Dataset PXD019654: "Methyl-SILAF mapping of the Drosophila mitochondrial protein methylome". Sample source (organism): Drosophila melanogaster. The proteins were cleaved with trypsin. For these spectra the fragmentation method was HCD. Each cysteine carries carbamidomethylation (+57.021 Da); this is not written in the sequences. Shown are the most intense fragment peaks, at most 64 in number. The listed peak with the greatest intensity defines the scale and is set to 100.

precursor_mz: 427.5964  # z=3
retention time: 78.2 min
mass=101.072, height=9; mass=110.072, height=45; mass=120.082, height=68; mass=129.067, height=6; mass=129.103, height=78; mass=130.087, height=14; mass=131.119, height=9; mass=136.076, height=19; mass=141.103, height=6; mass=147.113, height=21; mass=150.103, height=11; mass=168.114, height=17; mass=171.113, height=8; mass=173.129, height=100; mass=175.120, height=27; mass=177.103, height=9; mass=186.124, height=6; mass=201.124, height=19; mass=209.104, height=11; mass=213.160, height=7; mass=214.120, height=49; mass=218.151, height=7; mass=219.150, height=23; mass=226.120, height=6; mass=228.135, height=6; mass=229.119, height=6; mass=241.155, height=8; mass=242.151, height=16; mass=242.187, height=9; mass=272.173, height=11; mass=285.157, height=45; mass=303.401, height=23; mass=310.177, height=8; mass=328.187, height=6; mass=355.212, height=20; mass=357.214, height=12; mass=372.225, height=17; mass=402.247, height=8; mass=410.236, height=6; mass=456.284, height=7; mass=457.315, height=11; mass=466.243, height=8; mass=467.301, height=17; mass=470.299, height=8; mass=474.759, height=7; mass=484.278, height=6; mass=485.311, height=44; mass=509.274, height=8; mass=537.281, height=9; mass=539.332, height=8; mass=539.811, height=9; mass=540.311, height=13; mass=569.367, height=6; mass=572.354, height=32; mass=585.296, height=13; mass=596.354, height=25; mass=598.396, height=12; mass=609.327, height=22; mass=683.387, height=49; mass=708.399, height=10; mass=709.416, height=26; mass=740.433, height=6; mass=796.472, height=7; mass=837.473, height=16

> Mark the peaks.
129.103 → y1-H2O
683.387 → y7
110.072 → imm. H
485.311 → b5
596.354 → y6
147.113 → y1
355.212 → y3
201.124 → y2-NH3
372.225 → b4
467.301 → b5-H2O
168.114 → b2-H2O
242.151 → internal-GLA
130.087 → y1-NH3
598.396 → b6
357.214 → internal-GSVL
457.315 → a5
539.332 → y5
796.472 → y8
218.151 → y2
186.124 → b2

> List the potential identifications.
{"KGSVLLSGLAHAK": "confident, 99%"}
Probable second peptide in the scan: SLLQQHGIQVR (3+), giving y1 175.120, y3 402.247, y5 572.354, y6 709.416, y7 837.473